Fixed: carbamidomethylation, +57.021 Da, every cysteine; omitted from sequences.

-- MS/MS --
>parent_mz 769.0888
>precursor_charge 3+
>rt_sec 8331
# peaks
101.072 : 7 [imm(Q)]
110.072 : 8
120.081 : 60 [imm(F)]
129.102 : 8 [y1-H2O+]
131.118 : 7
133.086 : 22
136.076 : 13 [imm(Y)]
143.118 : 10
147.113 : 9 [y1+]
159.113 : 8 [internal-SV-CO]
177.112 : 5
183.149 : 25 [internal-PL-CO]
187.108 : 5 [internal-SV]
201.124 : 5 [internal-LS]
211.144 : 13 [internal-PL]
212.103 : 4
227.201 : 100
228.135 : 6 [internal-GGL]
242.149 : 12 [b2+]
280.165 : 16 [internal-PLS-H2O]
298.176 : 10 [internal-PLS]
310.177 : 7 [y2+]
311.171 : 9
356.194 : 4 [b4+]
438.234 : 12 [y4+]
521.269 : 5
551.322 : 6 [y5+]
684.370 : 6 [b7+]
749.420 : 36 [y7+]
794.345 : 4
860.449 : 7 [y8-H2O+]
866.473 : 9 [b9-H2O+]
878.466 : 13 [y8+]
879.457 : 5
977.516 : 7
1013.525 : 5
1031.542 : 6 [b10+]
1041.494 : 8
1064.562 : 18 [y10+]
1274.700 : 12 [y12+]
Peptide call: LQGGLSQLSFPLSVEPTLGAYK (secure, 99%)
Monoisotopic mass: 2304.2365 Da
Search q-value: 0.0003
Precursor neutral mass: 2304.245 Da
Residues the ladder does not order: L1-Q2, L5-Q7, L8-F10, P11-L12, S13-V14, P16-T17, G19-A20

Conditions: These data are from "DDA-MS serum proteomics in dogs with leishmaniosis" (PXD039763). The sample was prepared from Canis lupus familiaris. Serum from healthy and Leishmania-infected dogs was pooled and processed by enrichment and fractionation to build a DDA spectral library for later SWATH-MS. Recorded for this sample: material: serum; extract: SCX elution 100 mM NH4HCO3. Protease for the digest: trypsin. Spectra were acquired on Q Exactive.